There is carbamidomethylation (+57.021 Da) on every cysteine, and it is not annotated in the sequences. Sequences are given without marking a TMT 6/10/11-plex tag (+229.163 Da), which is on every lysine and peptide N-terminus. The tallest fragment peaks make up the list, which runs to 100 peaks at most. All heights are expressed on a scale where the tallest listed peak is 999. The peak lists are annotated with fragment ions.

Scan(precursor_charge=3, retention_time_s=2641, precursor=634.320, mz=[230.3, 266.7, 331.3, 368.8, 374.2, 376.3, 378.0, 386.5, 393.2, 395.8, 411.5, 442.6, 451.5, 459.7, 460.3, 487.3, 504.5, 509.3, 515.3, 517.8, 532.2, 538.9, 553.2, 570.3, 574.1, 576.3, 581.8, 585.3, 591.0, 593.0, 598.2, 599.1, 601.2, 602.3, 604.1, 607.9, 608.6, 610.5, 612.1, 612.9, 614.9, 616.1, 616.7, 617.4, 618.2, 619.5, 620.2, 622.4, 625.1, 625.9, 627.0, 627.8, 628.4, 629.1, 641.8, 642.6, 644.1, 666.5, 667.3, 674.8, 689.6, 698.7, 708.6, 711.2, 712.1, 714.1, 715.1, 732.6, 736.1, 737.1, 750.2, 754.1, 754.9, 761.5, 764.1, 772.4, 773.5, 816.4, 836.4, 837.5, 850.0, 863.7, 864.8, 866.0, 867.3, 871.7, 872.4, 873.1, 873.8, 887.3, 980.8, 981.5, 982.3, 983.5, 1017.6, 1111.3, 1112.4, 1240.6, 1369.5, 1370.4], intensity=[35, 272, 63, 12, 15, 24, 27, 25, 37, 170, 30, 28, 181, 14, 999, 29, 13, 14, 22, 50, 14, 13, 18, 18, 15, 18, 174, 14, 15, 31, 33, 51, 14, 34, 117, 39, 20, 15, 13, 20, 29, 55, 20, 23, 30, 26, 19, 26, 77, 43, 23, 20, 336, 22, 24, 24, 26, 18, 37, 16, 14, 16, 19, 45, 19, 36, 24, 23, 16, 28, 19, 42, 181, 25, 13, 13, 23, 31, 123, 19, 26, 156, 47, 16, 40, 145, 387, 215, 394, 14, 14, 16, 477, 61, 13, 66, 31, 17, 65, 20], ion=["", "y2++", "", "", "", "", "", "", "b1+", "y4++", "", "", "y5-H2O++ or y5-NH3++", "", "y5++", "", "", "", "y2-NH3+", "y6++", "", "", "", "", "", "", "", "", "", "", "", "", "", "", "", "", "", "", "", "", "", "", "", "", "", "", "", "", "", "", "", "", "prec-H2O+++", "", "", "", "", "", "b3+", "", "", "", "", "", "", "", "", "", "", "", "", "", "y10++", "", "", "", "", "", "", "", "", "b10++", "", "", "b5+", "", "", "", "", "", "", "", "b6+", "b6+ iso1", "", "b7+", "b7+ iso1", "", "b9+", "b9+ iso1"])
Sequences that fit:
- YCNSLDEEEKR - high
Molecular formula: C74[13C]8H131N19[15N]2O28S
Share of listed intensity explained: 49%
Bonds covered: 7 of 10
Protein match: Prickle-like protein 2 (Prickle2, Q80Y24)
Location: 89-99
Protein's organism: Mus musculus
Measured neutral mass: 1899.938 Da

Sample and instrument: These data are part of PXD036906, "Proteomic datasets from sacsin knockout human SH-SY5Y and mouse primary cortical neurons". Species of origin: Mus musculus. Cleavage enzyme: trypsin. Fragmentation was done with CID. Fragments were measured at unit resolution, so match them within 0.5 m/z.